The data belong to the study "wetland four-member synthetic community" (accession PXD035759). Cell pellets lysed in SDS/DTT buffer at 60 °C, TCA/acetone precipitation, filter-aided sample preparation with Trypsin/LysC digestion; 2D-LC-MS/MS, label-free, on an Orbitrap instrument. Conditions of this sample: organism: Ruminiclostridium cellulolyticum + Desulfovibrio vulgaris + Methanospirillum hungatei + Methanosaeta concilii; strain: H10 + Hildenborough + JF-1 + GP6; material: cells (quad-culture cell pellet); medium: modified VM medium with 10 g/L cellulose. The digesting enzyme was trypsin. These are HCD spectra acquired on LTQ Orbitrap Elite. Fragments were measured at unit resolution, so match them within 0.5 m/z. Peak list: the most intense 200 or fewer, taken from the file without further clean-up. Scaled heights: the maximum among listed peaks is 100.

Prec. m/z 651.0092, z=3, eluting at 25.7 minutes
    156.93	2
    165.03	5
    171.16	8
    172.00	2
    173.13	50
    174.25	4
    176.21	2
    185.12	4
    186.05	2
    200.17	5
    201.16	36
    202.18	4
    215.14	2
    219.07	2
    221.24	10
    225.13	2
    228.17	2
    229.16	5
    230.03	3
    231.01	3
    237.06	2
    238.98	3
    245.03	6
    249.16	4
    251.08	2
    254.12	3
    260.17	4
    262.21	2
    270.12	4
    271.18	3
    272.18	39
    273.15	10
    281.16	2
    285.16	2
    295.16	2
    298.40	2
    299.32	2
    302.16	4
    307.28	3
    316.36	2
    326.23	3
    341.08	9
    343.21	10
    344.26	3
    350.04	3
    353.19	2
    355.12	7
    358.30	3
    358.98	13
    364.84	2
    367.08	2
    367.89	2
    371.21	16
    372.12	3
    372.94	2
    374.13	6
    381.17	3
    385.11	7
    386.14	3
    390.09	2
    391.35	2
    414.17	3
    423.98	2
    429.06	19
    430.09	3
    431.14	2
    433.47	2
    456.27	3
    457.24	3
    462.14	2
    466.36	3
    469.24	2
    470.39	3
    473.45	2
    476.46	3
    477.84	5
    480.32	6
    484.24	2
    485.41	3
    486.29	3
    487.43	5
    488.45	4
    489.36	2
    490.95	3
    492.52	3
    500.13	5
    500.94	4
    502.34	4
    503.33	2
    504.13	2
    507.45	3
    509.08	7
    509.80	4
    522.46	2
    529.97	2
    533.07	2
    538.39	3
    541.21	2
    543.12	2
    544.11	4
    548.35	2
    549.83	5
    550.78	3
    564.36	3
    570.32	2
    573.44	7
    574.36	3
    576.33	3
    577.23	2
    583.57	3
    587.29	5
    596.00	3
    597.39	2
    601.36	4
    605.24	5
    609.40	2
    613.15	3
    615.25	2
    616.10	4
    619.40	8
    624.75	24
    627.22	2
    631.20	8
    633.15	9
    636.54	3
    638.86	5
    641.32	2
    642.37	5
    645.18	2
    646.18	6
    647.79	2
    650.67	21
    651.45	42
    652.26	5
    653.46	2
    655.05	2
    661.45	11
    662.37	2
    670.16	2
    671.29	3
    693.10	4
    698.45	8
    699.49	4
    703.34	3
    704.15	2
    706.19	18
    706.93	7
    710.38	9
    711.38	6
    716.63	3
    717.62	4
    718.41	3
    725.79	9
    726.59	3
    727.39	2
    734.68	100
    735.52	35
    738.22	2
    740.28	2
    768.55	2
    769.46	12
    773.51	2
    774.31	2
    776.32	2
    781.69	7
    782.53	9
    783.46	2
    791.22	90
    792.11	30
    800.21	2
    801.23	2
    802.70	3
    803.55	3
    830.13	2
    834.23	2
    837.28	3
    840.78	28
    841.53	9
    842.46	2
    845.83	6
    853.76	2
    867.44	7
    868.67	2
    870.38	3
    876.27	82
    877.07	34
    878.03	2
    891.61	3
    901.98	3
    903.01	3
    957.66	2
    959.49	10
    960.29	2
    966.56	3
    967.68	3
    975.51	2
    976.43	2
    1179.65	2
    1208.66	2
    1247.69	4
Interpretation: TVAVIGYGSQGHAHAQNLK, very high, 99%
Calculated mass: 1950.0072 Da | Error: -0.7 ppm | Explained intensity: 40% | From protein: Ketol-acid reductoisomerase (NADP(+)) (ilvC, B8I1T8) | Stretches of unproven order: T1-V2, G8-Q10, G11-A13, Q16-N17, L18-K19
Fragment annotation: 260.17: y2; 502.34: y4; 573.44: y5; 710.38: y6; 975.51: y9; 1247.69: y12; 624.75: y12++; 706.19: y13++; 734.68: y14++; 791.22: y15++; 840.78: y16++; 876.27: y17++; 201.16: b2; 272.18: b3; 371.21: b4; 976.43: b10; 959.49: b10-NH3; 173.13: a2; 343.21: a4; 372.12: b4 M+1; 574.36: y5 M+1; 960.29: b10-NH3 M+1